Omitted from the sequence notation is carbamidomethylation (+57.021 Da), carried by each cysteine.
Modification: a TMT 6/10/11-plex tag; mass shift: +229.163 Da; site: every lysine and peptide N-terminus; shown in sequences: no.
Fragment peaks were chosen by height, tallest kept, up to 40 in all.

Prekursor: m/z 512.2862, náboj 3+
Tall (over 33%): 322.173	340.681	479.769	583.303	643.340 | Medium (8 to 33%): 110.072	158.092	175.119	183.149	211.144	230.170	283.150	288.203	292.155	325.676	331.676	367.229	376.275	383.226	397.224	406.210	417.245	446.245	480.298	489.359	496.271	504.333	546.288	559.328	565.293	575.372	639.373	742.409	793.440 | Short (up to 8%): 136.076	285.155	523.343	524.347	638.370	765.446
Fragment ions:
  175.119 y1
  288.203 y2
  417.245 y3
  546.288 y4
  643.340 y5
  322.173 y5++
  742.409 y6
  367.229 b1
  496.271 b2
  583.303 b3
  292.155 b3++
  340.681 b4++
  793.440 b5
  397.224 b5++
  158.092 y1-NH3
  565.293 b3-H2O
  283.150 b3-H2O++
  331.676 b4-H2O++
  765.446 a5
  183.149 int PI-CO
  211.144 int PI
  110.072 Imm-H
  230.170 cleaved tag
Leading candidate: HESPIVPEELR (0.99)
PTMs: only the fixed ones
Calculated monoisotopic mass: 1533.8354 Da
Mass error: +0.9 ppm
Backbone bonds with an ion: 10 of 10
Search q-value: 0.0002
Order not fixed by the main ion series: none

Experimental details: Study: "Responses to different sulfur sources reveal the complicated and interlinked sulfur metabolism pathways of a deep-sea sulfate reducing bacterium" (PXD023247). The sample derives from Oceanidesulfovibrio marinus. Protease used: trypsin. Fragmentation: HCD; instrument: Q Exactive Plus.